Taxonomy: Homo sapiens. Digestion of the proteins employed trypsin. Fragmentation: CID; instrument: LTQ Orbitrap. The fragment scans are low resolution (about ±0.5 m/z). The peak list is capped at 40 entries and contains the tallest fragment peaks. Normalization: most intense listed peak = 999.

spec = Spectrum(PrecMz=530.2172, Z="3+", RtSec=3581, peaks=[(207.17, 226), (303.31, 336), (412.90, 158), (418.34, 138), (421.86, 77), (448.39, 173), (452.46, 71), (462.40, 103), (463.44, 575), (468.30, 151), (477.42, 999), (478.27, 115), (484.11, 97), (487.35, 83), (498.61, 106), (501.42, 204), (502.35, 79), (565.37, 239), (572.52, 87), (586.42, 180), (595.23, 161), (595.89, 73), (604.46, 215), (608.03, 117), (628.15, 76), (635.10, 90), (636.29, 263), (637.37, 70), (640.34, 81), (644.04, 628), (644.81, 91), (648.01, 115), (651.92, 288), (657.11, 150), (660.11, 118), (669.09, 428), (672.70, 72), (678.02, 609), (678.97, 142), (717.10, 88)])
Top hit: SFFSFLGEAFDGAR with a calcium ion in place of two protons (+37.947 Da); the site is not settled (prob. 90%)
Ion assignments:
  303.31 y3
  418.34 y4
  565.37 y5
  636.29 y6
  487.35 y9^2
  604.46 y11^2
  678.02 y12^2
  477.42 b8^2
  586.42 b10^2
  644.04 b11^2
  672.70 b12^2
  421.86 y8-H2O^2
  669.09 y12-H2O^2
  468.30 b8-H2O^2
  207.17 a2
  637.37 y6 isotope